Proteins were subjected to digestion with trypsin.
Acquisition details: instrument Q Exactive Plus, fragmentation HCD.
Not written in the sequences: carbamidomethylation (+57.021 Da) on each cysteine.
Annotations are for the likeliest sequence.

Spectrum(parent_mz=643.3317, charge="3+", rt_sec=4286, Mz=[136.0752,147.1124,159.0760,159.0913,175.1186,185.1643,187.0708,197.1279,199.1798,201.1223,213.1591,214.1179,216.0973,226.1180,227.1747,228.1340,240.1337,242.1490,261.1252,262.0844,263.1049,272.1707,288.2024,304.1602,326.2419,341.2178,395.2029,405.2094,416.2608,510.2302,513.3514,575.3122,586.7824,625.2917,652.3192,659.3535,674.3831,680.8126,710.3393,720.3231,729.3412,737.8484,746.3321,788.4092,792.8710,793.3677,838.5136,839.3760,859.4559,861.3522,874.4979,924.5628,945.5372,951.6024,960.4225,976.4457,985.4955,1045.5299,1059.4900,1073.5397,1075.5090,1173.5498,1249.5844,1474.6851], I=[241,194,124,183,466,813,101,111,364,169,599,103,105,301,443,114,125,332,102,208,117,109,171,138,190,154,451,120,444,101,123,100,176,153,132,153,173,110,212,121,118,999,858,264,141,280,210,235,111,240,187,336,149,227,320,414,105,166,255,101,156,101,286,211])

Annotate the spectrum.
y13++ at 737.8484 | a2+ at 185.1643 | b2+ at 213.1591 | y1+ at 175.1186 | y3+ at 395.2029 | y8+ at 976.4457 | int. LQ at 242.1490 | int. QP at 226.1180 | y11+ at 1249.5844 | y14-NH3++ at 793.3677 | Imm-Y at 136.0752 | y6+ at 710.3393 | y13+ at 1474.6851 | b3+ at 326.2419 | int. TV at 201.1223 | y9+ at 1075.5090 | int. VLQ at 341.2178 | y11++ at 625.2917 | y14-H2O++ at 792.8710 | y13-NH3++ at 729.3412 | y12-NH3++ at 680.8126 | int. QS at 216.0973 | y4+ at 510.2302

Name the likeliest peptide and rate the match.
LVLQPQSSVHETVDGYR
Certainty: very high
Another precursor seems to contribute: LLVVDPETDER (2+, m/z 643.34): b2+ at 227.1747 | y2+ at 304.1602 | y6+ at 746.3321 | y7+ at 861.3522 | y8+ at 960.4225 | y9+ at 1059.4900